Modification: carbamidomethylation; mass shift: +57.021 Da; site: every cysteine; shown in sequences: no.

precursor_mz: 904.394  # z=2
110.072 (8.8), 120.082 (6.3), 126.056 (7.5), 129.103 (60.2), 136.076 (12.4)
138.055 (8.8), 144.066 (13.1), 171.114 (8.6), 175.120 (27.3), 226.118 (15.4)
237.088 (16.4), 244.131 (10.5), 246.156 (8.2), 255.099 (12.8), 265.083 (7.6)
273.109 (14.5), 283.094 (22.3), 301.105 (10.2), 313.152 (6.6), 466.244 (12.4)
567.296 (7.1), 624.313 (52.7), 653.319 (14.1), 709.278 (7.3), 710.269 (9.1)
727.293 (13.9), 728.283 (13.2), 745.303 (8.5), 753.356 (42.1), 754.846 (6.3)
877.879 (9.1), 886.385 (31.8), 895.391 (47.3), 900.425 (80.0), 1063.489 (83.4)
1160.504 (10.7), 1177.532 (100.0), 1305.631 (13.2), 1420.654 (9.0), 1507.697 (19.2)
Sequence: [Acetyl]-EESDKNYFEGTGYAR (prob. 85%)
Mods: acetylation on the N-terminus | Calculated mass: 1806.7697 Da | Explained intensity: 75% | Bonds covered: 12 of 14 | Protein match: Laminin subunit alpha-3 (LAMA3, Q16787) | Residues: 2596-2610 | Species: Homo sapiens | Stretches of unproven order: E1-E2, G12-Y13
Assigned peaks: [(1177.532, "y10"), (1063.489, "y9"), (900.425, "y8"), (624.313, "y6"), (895.391, "p-H2O²⁺"), (753.356, "y7"), (175.120, "y1"), (283.094, "b2-H2O"), (1507.697, "y13"), (273.109, "a2"), (653.319, "y11²⁺"), (727.293, "b6-H2O"), (1305.631, "y11"), (728.283, "b6-NH3"), (144.066, "a1"), (466.244, "y4"), (136.076, "Imm-Y"), (1160.504, "y10-NH3"), (244.131, "internal DK"), (301.105, "b2"), (1420.654, "y12"), (745.303, "b6"), (246.156, "y2"), (567.296, "y5"), (120.082, "Imm-F")]

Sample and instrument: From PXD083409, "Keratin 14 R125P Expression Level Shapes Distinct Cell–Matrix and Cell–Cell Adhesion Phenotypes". Sampled organism(s): Homo sapiens. Sample conditions: material: integrin adhesion complexes from keratinocytes; time: 72 h culture; extract: DTBP-crosslinked integrin adhesion complex isolation, in-gel trypsin digestion. Digested with trypsin. Instrument for these spectra: Q Exactive HF.